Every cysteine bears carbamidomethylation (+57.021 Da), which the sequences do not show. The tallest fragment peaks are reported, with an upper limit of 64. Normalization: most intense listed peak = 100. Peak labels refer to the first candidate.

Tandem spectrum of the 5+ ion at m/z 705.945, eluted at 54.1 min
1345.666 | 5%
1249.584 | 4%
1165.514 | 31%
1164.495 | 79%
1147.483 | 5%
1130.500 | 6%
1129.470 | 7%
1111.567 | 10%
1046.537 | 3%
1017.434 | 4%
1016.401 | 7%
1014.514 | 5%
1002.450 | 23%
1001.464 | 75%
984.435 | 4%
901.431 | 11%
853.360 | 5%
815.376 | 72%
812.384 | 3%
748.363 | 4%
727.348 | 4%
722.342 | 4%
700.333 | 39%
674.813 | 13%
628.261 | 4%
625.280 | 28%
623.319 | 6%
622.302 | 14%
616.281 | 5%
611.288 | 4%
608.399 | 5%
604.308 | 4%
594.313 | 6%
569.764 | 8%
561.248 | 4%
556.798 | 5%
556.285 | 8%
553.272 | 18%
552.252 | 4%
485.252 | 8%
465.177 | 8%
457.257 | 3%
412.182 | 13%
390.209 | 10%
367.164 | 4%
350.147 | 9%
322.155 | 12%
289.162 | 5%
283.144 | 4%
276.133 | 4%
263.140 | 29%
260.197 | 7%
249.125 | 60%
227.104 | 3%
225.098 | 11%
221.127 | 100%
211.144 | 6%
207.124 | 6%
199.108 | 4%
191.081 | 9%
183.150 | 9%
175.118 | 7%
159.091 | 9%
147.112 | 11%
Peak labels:
147.112: y1+
260.197: y2+
901.431: y7+
1014.514: y8+
1111.567: y9+
556.285: y9++
1345.666: y11+
225.098: b2+
485.252: b4+
622.302: b5+
561.248: b10++
1249.584: b11+
625.280: b11++
674.813: b12++
748.363: b13++
812.384: b14++
604.308: b5-H2O+
552.252: b10-H2O++
616.281: b11-H2O++
457.257: a4+
594.313: a5+
Putative peptide: HSLFHPEDTGQVFQVSHSFPHPLYDM(+31.99)SLLK
Reliability: about even
Neutral mass: 3524.689 Da

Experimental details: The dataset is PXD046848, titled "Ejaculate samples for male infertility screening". The material is from Homo sapiens. Recorded for this sample: material: seminal plasma; clinical group: healthy normozoospermic fertile. Cleavage enzyme: trypsin. The mass spectrometer used for acquisition was Q Exactive HF.